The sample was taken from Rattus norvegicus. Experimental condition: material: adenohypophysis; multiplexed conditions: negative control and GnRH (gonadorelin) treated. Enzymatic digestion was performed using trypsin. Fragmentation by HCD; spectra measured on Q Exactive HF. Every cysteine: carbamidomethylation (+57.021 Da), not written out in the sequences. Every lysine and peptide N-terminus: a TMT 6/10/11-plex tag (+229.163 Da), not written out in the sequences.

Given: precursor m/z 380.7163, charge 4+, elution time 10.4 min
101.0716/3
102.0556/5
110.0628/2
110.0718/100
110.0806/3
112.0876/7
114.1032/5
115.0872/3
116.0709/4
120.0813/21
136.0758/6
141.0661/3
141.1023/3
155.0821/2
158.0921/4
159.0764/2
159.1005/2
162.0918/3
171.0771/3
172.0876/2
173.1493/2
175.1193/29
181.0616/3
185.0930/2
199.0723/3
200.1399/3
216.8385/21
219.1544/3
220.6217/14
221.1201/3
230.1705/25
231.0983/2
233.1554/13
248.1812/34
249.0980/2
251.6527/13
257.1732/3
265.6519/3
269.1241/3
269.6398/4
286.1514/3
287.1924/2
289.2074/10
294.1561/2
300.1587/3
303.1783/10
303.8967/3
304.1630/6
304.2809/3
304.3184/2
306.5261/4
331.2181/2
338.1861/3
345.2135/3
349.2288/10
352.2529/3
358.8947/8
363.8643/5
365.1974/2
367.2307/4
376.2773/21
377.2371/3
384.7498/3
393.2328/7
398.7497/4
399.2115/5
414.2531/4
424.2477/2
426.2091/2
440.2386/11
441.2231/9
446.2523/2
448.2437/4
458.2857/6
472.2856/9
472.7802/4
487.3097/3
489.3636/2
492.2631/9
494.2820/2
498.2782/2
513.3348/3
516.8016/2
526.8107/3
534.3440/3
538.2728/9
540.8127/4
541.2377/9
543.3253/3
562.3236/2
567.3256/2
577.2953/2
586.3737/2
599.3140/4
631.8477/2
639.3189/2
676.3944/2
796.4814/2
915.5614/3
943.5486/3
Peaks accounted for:
175.1193,y1
303.1783,y2
440.2386,y3
220.6217,y3^2
577.2953,y4
796.4814,b5
398.7497,b5^2
943.5486,b6
472.2856,b6^2
540.8127,b7^2
158.0921,y1-17
286.1514,y2-17
331.2181,a1
915.5614,a6
101.0716,imm. Q
102.0556,imm. E
110.0718,imm. H
112.0876,imm. R-17
120.0813,imm. F
230.1705,intact tag
Putative IDs:
1) ERPALFHHQR (95%)
Modified residues: only the fixed ones | Elemental formula: C65[13C]4H107N22[15N]O16 | Calculated mass: 1518.8371 Da | Error: -0.6 ppm | Intensity explained: 41% | Bonds covered: 5 of 9 | Protein's organism: Rattus norvegicus | Measured neutral mass: 1518.836 Da